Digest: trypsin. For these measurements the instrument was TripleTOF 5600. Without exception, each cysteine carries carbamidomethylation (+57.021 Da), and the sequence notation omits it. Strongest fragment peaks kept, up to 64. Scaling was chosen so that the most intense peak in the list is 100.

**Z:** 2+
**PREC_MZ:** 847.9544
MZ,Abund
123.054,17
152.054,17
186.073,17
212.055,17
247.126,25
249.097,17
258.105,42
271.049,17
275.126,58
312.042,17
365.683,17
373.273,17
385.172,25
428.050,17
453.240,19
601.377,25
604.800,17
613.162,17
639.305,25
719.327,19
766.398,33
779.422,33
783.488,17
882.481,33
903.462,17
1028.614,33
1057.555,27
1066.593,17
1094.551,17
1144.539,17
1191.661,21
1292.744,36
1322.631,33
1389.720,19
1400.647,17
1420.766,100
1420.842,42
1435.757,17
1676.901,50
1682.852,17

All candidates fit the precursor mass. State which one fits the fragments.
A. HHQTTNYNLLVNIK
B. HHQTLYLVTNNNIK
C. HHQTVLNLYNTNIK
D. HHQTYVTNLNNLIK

Select D (HHQTYVTNLNNLIK).

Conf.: secure, 99%
Annotation:
247.126: a2
275.126: b2
385.172: b3-H2O
601.377: y5
604.800: b10^2
766.398: b13-NH3^2
779.422: y13^2
1028.614: y9
1094.551: b9
1191.661: y10
1292.744: y11
1322.631: b11
1420.766: y12